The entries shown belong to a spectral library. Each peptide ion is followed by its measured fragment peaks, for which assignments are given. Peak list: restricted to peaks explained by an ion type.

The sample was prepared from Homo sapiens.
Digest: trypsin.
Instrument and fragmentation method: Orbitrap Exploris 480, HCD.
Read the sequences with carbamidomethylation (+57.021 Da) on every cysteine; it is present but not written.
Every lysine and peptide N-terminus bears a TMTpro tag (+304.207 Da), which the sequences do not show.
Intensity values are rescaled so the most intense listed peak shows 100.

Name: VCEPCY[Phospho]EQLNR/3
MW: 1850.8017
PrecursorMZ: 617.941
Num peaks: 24
101.071 21 imm. Q
102.055 84 imm. E
136.075 39 imm. Y
175.118 95 y1
216.042 71 imm. Y(ph)
272.135 12 y2-NH3
289.162 44 y2
305.214 35 intact tag
376.288 35 a1
402.245 32 y3
404.282 100 b1
501.120 14 int PCY[Phospho]
513.277 15 y4-NH3
530.304 25 y4
536.318 15 a2
564.313 36 b2
580.232 50 y8++
630.161 12 int EPCY[Phospho]
659.346 34 y5
665.359 25 a3
693.356 49 b3
902.374 27 y6
1062.406 14 y7
1159.458 14 y8
Confidence: confident, 99%